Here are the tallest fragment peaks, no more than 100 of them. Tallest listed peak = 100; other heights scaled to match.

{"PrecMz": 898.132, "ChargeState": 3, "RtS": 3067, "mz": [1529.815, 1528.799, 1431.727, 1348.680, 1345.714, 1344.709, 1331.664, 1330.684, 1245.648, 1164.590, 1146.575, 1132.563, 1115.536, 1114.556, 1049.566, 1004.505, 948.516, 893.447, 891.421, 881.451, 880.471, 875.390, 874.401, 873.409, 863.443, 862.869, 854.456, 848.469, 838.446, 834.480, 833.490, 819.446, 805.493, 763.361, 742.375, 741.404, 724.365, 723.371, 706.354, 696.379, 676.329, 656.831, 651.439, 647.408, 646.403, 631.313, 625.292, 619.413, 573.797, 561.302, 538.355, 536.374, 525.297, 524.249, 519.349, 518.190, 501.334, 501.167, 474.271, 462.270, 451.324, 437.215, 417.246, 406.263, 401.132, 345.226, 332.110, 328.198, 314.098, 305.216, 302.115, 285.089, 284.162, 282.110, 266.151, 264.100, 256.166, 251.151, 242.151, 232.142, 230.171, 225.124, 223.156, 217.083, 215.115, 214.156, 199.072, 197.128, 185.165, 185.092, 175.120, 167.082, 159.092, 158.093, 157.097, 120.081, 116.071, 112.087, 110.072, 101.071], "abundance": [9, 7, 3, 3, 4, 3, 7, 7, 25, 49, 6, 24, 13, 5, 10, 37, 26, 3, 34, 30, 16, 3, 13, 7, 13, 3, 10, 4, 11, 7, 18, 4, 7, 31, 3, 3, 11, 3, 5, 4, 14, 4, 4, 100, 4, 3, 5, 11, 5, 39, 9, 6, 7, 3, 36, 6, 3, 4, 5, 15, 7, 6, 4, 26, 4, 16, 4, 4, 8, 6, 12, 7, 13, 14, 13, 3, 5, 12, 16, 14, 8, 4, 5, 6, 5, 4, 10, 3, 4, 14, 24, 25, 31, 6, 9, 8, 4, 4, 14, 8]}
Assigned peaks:
175.120  y1 +R
232.142  y2 +G
345.226  y3 +L
474.271  y4 +E
561.302  y5 +S
676.329  y6 +D
763.361  y7 +S
891.421  y8 +Q
1004.505  y9 +L
1132.563  y10 +Q
1245.648  y11 +L
1344.709  y12 +V
1528.799  y14 +PS
406.263  b1 +[TMTpro]-T
519.349  b2 +L
647.408  b3 +Q
833.490  b4 +W
948.516  b5 +D
1049.566  b6 +T
1164.590  b7 +D
1348.680  b9 +PS
158.093  y1-17
215.115  y2-17
328.198  y3-17
873.409  y8-18
874.401  y8-17
1114.556  y10-18
1115.536  y10-17
501.334  b2-18
1146.575  b7-18
619.413  a3
805.493  a4
157.097  PS-28 internal
167.082  PS-18 internal
185.092  PS internal
199.072  DT-18 internal
214.156  LQ-28 internal
217.083  DT internal
242.151  LQ internal
266.151  PSV-18 internal
284.162  PSV internal
302.115  WD internal
314.098  DTD-18 internal
332.110  DTD internal
518.190  WDTD internal
101.071  imm Q
112.087  imm R-17
159.092  imm W
305.216  tag ion
1345.714  y12 iso1
1529.815  y14 iso1
Putative IDs: {"[TMTpro]-TLQWDTDPSVLQLQSDSELGR": 0.99}
Cleavages seen: 19 of 20
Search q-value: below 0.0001
Protein match: Cytoplasmic dynein 1 intermediate chain 1 (Dync1i1, O88485)
Location: 106-126

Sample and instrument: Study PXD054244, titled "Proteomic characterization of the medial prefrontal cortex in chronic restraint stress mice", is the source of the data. Organism(s): Mus musculus. Sample details: material: medial prefrontal cortex. The protease used was trypsin. Measurements were performed with Orbitrap Fusion Lumos as the instrument.